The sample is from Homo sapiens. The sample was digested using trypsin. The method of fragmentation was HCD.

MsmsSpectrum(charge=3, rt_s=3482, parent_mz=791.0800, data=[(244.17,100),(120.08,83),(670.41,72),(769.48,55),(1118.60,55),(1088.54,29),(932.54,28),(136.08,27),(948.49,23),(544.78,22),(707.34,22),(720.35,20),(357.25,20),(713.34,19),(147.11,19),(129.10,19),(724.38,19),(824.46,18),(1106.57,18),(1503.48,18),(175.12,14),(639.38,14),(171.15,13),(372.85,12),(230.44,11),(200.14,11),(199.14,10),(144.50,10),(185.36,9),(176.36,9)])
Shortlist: {"(ac)-NDVAHKQLSAFGEYVAEILPK": "very strong"}
Mods: acetylation on the N-terminus
Formula: C108H167N27O33
Error: -1.6 ppm
Intensity explained: 77%
Protein: NADH dehydrogenase [ubiquinone] iron-sulfur protein 3, mitochondrial (NDUFS3, O75489)
Residues: 51-71
Neutral mass: 2370.218 Da
Peak annotations: 244.17 y(2); 120.08 Imm-F; 670.41 y(6); 769.48 y(7); 1118.60 y(10); 1088.54 b(10)-H2O; 932.54 y(8); 136.08 Imm-Y; 948.49 b(8); 544.78 b(10)-H2O^2; 707.34 b(6); 720.35 b(13)^2; 357.25 y(3); 147.11 y(1); 129.10 y(1)-H2O; 1106.57 b(10)